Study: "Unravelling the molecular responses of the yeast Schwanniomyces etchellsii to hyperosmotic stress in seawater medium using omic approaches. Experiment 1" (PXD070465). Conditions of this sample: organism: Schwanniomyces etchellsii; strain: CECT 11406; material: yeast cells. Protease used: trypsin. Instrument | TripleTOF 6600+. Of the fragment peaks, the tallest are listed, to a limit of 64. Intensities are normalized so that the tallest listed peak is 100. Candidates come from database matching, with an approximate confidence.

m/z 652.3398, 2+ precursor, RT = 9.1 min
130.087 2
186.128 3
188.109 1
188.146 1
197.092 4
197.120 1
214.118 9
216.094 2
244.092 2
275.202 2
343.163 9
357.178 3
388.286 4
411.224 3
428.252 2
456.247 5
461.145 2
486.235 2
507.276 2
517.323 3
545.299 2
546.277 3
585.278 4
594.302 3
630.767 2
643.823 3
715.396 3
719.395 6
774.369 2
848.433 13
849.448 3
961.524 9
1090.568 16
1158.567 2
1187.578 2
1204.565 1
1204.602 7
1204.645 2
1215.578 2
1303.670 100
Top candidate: VNELESDELKK
Estimated confidence: 99%
Mods: none; Formula: C55H94N14O22; Calculated mass: 1302.6667 Da; Precursor mass error: -1.3 ppm; Share of listed intensity explained: 81%; Cleavages seen: 6 of 10; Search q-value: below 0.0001; Measured neutral mass: 1302.665 Da
Labelled peaks: 130.09 [y(1)-NH3], 197.09 [b(2)-NH3], 214.12 [b(2)], 343.16 [b(3)], 357.18 [int NEL], 388.29 [y(3)], 428.25 [a(4)], 456.25 [b(4)], 585.28 [b(5)], 594.30 [y(10)-NH3 2+], 643.82 [prec-NH3 2+], 719.40 [y(6)], 848.43 [y(7)], 961.52 [y(8)], 1090.57 [y(9)], 1187.58 [y(10)-NH3], 1204.60 [y(10)], 1303.67 [prec]